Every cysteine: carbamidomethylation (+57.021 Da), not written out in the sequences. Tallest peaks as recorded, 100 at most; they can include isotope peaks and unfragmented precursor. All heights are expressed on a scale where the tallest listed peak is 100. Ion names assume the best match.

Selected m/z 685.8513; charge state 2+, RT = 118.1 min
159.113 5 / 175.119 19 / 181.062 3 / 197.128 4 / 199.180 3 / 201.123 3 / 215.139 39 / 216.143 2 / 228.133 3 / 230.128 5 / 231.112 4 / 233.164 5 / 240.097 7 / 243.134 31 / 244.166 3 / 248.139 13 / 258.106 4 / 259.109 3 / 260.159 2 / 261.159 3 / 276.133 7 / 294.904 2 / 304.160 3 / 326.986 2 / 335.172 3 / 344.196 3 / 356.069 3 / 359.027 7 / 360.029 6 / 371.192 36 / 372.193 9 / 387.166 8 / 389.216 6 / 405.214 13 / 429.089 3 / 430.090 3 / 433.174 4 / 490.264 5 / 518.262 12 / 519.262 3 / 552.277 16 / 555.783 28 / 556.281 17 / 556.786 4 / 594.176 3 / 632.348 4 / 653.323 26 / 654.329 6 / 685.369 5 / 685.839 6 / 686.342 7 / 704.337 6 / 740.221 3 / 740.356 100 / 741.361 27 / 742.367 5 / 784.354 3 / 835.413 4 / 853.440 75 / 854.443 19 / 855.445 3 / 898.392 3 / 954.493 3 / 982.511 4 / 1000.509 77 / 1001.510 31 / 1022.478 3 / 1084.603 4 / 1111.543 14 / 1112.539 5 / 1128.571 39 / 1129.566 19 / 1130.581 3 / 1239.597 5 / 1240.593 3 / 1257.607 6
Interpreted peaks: 175.12 -> y1, 304.16 -> y2, 405.21 -> y3, 552.28 -> y4, 653.32 -> y5, 740.36 -> y6, 853.44 -> y7, 1000.51 -> y8, 1128.57 -> y9, 1257.61 -> y10, 243.13 -> b2, 371.19 -> b3, 518.26 -> b4, 1111.54 -> y9-NH3, 555.78 -> y9-H2O 2+, 1239.60 -> y10-H2O, 215.14 -> a2, 490.26 -> a4, 201.12 -> int(LS), 233.16 -> int(FL-CO), 240.10 -> int(EQ-H2O), 248.14 -> int(QF-CO), 258.11 -> int(EQ), 261.16 -> int(FL), 276.13 -> int(QF), 389.22 -> int(QFL), 216.14 -> a2 M+1, 372.19 -> b3 M+1, 519.26 -> b4 M+1, 556.28 -> y9-H2O 2+ M+1, 556.79 -> y9-H2O 2+ M+2, 654.33 -> y5 M+1, 741.36 -> y6 M+1, 742.37 -> y6 M+2, 854.44 -> y7 M+1, 855.45 -> y7 M+2, 1001.51 -> y8 M+1, 1112.54 -> y9-NH3 M+1, 1129.57 -> y9 M+1, 1240.59 -> y10-H2O M+1
Leading candidate: LEQFLSTFTER
Conf.: 99%
Also possible: none in contention
Formula: C62H95N15O20 | Monoisotopic mass: 1369.6878 Da | Precursor error: +0.2 ppm | Protein match: Uncharacterized protein aq_1239 (aq_1239, O67284) | Neutral mass: 1369.688 Da

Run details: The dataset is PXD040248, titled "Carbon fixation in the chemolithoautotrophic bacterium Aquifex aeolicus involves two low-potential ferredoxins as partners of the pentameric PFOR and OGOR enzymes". In terms of species, the sample is from Aquifex aeolicus. The sample: strain: VF5; material: cells; medium: SME mineral medium with H2/CO2 and thiosulfate; time: late exponential phase; extract: soluble fraction. The proteins underwent trypsin digestion. Data were collected with HCD fragmentation on Q Exactive.